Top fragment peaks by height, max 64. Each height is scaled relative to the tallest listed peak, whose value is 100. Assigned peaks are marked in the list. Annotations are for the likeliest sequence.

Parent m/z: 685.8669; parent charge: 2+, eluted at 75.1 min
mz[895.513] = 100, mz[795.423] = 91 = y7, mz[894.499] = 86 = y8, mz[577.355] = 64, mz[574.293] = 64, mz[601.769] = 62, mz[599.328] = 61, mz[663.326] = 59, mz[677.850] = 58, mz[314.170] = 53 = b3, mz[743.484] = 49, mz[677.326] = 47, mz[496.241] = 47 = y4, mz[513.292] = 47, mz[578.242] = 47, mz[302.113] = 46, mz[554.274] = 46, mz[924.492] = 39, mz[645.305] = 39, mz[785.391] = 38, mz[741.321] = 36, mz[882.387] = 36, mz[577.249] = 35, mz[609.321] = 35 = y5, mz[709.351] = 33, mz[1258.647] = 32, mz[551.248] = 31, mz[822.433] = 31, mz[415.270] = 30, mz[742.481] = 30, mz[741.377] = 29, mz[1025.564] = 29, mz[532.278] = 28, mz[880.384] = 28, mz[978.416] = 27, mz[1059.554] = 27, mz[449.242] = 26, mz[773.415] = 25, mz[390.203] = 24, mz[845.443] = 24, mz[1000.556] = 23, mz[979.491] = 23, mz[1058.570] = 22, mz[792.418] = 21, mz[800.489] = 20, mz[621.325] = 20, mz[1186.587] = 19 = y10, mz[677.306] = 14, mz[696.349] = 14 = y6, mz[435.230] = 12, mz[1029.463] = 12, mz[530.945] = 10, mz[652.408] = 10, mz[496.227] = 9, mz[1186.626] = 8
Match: IAEYVVSLFDSK
Match probability: 0.99
Lower-ranked matches: none close
Modifications: none
Molecular formula: C64H99N13O20
Calculated monoisotopic mass: 1369.7129 Da
Precursor mass error: +4.6 ppm
Intensity explained: 17%
Organism: Flavobacterium johnsoniae
Neutral mass: 1369.719 Da

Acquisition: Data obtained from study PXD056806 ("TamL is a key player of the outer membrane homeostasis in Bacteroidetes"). The sample derives from Flavobacterium johnsoniae. Sample conditions: medium: CYE medium. The protease here was trypsin. Mass spectrometer: timsTOF Pro.